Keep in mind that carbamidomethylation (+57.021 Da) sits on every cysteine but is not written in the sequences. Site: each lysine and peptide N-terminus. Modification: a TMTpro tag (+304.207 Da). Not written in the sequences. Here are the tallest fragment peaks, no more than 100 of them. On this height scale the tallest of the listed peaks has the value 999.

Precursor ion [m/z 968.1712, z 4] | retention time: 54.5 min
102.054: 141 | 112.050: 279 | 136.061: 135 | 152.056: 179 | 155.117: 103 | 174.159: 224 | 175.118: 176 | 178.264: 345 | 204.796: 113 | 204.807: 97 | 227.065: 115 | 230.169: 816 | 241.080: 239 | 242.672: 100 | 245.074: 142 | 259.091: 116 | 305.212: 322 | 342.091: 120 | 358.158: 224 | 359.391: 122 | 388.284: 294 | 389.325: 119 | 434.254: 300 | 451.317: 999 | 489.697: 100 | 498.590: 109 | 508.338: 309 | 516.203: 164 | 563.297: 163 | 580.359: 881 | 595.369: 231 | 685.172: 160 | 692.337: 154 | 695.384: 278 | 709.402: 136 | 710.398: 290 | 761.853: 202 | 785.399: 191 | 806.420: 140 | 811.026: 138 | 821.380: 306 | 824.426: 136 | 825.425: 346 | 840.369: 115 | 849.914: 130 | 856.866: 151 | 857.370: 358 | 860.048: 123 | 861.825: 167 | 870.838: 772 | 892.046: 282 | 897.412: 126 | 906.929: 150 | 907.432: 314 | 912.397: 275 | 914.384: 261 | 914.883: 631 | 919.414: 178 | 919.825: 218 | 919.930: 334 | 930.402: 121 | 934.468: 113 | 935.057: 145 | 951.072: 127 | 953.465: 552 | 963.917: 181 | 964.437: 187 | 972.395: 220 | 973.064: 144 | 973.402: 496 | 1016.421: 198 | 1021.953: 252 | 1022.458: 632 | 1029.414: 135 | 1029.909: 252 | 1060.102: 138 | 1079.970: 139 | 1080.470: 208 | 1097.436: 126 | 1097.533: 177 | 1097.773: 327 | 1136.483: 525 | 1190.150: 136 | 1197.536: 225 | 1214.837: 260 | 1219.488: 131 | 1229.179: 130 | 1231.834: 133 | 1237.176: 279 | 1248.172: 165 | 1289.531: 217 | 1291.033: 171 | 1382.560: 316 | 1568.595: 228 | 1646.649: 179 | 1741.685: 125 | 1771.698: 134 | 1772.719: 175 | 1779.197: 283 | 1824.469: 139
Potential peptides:
#1 EEEEAEDKEDDDDRDEDEDEEDEK, 0.99
Monoisotopic mass: 3868.6712 Da; Precursor mass error: -4.0 ppm; Backbone bonds with an ion: 15 of 23; Stretches of unproven order: A5-D7, K8-D10, R14-D17, E18-D19
Fragment assignments: y1 at 451.317, y2 at 580.359, y3 at 695.384, y4 at 824.426, y5 at 953.465, y7 at 1197.536, y11 2+ at 856.866, y12 2+ at 914.384, y14 2+ at 1029.414, y21 3+ at 1060.102, b1 at 434.254, b2 at 563.297, b3 at 692.337, b4 at 821.380, b7 at 1136.483, b10 2+ at 906.929, b11 2+ at 964.437, b12 2+ at 1021.953, b19 3+ at 973.064, b22 3+ at 1097.436, y4-H2O at 806.420, parent-NH3 4+ at 963.917, int(DRDE) at 516.203, immonium E at 102.054, whole tag at 305.212, b10 2+ isotope at 907.432, y14 2+ isotope at 1029.909, b22 3+ isotope at 1097.773

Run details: Sample details: fraction: 1. enzyme=trypsin. Tandem mass spectra were obtained by HCD.